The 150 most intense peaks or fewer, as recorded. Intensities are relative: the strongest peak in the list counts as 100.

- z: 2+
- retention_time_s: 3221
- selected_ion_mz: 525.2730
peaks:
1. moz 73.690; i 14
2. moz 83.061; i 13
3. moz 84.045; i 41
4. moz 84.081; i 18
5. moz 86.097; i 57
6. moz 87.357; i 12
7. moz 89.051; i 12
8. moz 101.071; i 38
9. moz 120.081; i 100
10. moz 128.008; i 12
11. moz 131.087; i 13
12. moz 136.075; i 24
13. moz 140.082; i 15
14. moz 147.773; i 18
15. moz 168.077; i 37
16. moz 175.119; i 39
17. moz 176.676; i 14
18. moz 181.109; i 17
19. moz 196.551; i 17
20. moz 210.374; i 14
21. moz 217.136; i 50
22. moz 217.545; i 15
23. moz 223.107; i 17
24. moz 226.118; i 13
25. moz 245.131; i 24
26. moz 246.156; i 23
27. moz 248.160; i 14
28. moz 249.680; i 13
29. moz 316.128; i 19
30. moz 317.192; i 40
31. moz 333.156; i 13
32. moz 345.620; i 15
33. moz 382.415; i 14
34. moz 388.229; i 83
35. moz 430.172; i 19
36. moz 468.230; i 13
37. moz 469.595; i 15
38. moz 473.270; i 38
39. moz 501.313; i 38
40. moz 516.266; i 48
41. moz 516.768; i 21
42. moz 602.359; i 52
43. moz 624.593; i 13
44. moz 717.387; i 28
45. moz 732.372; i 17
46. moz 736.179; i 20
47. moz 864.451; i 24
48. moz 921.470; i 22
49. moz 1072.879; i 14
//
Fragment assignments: Q-NH3 immonium = 84.045; L/I immonium = 86.097; a1 = 101.071; F immonium = 120.081; b2-H2O = 168.077; y1 = 175.119; y2 = 246.156; b3-NH3 = 316.128; y3 = 317.192; b3 = 333.156; y4 = 388.229; b4-H2O = 430.172; y5 = 501.313; p-H2O++ = 516.266; p-H2O++ M+1 = 516.768; y6 = 602.359; y7 = 717.387; y8 = 864.451; y9 = 921.470
Ranking:
- QGFDTLAAAR, 99%
PTMs: none
Molecular formula: C45H72N14O15
Calculated mass: 1048.5302 Da
Error: +1.2 ppm
Backbone bonds with an ion: 9 of 9
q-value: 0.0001
Protein: Epoxide hydrolase (LOC115596303, A0A671YNH9)
Location: 209-218
Organism: Sparus aurata

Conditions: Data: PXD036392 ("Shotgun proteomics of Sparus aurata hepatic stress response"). The sample was prepared from Sparus aurata. Sample details: material: liver; trial: net handling; time: 45 days. The proteins were cleaved with trypsin. The spectra were recorded on Q Exactive.